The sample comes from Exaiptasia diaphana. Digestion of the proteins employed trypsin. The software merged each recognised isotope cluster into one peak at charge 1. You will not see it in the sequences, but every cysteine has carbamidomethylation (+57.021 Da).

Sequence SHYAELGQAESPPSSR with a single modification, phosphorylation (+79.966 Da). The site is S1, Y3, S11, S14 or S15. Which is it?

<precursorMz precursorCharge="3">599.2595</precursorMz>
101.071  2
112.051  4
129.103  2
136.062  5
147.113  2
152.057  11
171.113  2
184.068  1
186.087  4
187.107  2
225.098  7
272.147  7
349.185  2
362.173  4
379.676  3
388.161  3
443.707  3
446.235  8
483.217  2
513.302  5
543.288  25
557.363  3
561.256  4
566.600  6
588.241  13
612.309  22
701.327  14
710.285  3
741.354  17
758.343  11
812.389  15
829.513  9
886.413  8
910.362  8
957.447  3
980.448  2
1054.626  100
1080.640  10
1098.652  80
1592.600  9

The modification is located at S11, i.e. SHYAELGQAES(ph)PPSSR. What is seen for y_5^2+ at 272.147, y_4 at 446.235 and y_5 at 543.288 fits S11 and does not fit S14. y_5^2+ at 272.147, y_4 at 446.235 and y_5 at 543.288: consistent with S11, not with S15. Evidence: b_5 at 588.241, b_6 at 701.327 and b_7 at 758.343. Fits S11. Does not fit Y3.

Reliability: 0.99
Assigned peaks:
| m/z | ion |
|---|---|
| 101.071 | imm Q |
| 171.113 | int. LG |
| 186.087 | int. GQ |
| 225.098 | b_2 |
| 272.147 | y_5^2+ |
| 349.185 | y_3 |
| 379.676 | b_7^2+ |
| 388.161 | b_3 |
| 443.707 | b_8^2+ |
| 446.235 | y_4 |
| 543.288 | y_5 |
| 566.600 | prec-H3PO4^3+ |
| 588.241 | b_5 |
| 612.309 | y_6-H3PO4 |
| 701.327 | b_6 |
| 710.285 | y_6 |
| 741.354 | y_7-H3PO4 |
| 758.343 | b_7 |
| 812.389 | y_8-H3PO4 |
| 886.413 | b_8 |
| 910.362 | y_8 |
| 957.447 | b_9 |